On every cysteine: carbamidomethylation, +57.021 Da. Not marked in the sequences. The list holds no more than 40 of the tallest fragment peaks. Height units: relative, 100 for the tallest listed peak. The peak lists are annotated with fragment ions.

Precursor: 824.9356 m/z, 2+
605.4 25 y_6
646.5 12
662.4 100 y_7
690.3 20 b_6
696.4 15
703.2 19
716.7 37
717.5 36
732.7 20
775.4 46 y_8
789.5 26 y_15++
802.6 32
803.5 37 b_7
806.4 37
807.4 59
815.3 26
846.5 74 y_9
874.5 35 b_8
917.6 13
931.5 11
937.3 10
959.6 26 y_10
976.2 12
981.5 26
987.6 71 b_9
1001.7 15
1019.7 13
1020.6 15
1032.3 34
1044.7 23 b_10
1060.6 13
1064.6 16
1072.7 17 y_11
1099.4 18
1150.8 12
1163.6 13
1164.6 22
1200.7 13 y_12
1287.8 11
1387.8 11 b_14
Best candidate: AYDVQLIAIGNGTASR
Estimated confidence: 0.99
Modified residues: none | Elemental formula: C71H117N21O24 | Precursor error: -0.8 ppm | Cleavages seen: 9 of 15 | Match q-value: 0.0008 | Measured neutral mass: 1647.857 Da

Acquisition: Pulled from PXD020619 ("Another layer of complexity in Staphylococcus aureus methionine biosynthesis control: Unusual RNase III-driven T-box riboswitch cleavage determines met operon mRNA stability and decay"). The sample analysed here came from Staphylococcus aureus subsp. aureus str. Newman. Recorded for this sample: strain: Newman; material: cells; medium: chemically defined medium without methionine; treatment: methionine addition after methionine deprivation; dose: 10 mM methionine. The proteins had been digested by trypsin. The fragment scans are low resolution (about ±0.5 m/z).